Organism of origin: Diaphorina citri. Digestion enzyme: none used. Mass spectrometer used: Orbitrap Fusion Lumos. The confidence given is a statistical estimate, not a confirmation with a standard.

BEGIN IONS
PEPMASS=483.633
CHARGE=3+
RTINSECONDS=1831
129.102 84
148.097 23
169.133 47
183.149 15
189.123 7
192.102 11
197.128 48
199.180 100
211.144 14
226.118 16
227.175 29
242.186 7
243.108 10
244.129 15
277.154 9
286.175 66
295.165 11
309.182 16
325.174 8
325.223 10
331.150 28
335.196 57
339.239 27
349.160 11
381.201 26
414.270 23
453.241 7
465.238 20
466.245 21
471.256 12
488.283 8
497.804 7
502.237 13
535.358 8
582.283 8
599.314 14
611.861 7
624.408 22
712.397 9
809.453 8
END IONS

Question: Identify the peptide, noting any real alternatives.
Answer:
1) ILLDKNQPIKPVA, confident

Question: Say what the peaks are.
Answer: 189.123: y2; 199.180: a2; 227.175: b2; 286.175: y3; 325.223: int. KPV; 339.239: int. PIK; 414.270: y4; 471.256: int. LDKN; 497.804: y9++; 535.358: int. PIKPV; 611.861: y11++; 624.408: y6

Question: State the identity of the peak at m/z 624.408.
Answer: You are looking at y6 at m/z 624.408, which corresponds to the last 6 residues (PIKPVA), charge 1+.